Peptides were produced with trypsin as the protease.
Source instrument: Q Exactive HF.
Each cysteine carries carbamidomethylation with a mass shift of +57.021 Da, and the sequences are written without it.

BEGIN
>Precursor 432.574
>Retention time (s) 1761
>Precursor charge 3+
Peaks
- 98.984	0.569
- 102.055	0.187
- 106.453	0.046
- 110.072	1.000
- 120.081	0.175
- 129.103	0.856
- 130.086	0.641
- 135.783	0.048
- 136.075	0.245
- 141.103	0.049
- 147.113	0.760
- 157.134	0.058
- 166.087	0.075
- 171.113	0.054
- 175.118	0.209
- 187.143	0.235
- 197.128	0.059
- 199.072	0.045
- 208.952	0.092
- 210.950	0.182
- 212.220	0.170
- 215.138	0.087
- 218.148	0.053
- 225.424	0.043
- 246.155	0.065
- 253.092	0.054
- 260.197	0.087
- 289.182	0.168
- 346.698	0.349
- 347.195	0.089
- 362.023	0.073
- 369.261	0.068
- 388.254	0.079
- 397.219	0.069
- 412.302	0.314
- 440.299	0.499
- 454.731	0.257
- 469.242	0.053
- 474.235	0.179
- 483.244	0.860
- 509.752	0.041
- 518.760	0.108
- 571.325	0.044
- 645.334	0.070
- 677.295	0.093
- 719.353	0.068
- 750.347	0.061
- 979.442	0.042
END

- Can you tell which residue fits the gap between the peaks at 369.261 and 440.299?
  The distance between the peaks is 71.038, which fits the residue mass of alanine (A), 71.037.

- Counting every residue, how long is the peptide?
  It contains 12 residues.

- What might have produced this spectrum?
  RVLAHDTDGALK (prob. 0.99)

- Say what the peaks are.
  110.072 H immonium, 120.081 b2-NH3++, 129.103 y1-H2O, 130.086 y1-NH3, 147.113 y1, 253.092 int. HD, 260.197 y2, 289.182 b5++, 346.698 b6++, 347.195 b6++ isotope, 369.261 b3, 388.254 y4, 397.219 b7++, 412.302 a4, 440.299 b4, 454.731 b8++, 474.235 b9-H2O++, 483.244 b9++, 509.752 b10-H2O++, 518.760 b10++, 719.353 y7